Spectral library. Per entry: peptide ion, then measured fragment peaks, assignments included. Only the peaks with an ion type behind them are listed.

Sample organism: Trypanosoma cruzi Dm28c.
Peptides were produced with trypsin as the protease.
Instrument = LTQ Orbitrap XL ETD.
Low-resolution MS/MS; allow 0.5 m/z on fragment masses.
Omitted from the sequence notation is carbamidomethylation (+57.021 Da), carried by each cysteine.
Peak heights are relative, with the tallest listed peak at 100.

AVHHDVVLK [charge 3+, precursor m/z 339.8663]
129.04 4 y1-H2O
143.07 17 a2
147.02 4 y1
171.01 5 b2
260.17 5 y2
308.18 7 b3
316.26 13 y8 3+
355.76 9 y6 2+
359.25 11 y3
379.79 5 b7 2+
424.32 100 y7 2+
436.26 5 b8 2+
458.27 5 y4
473.45 24 y8 2+
560.23 4 b5
573.34 4 y5
710.33 3 y6
758.31 3 b7
Est. probability: 0.99

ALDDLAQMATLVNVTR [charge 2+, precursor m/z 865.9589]
489.29 86 y4
490.25 31 y4 isotope
588.33 79 y5
701.45 44 y6
802.41 100 y7
803.36 46 y7 isotope
830.61 32 y15 2+
873.54 37 y8
1004.47 55 y9
1005.33 32 y9 isotope
1125.53 31 b11-H2O
1132.67 35 y10
1203.77 33 y11
1338.65 49 b13-H2O
1339.74 44 b13-H2O isotope
Est. probability: 0.99

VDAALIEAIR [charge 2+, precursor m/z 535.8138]
175.12 4 y1
215.07 9 b2
258.04 7 a3
286.16 10 b3
288.21 11 y2
339.18 8 b4-H2O
357.21 14 b4
359.25 15 y3
452.24 8 b5-H2O
470.29 38 b5
471.39 6 b5 isotope
488.33 51 y4
489.31 11 y4 isotope
565.28 5 b6-H2O
583.39 20 b6
601.38 100 y5
602.38 33 y5 isotope
712.42 7 b7
714.47 51 y6
715.47 17 y6 isotope
783.43 9 b8
785.48 15 y7
786.46 5 y7 isotope
856.53 22 y8
857.52 8 y8 isotope
896.50 9 b9
897.47 4 b9 isotope
971.57 4 y9
Est. probability: 0.99

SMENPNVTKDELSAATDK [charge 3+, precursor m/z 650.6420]
219.06 3 b2
434.30 3 y4
462.25 5 b4
539.47 5 y10 2+
592.27 12 y6
593.33 3 y6 isotope
705.39 4 y7
745.06 29 y14 2+
802.04 29 y15 2+
857.61 17 y16-H2O 2+
866.60 100 y16 2+
949.55 3 y9
Est. probability: 0.99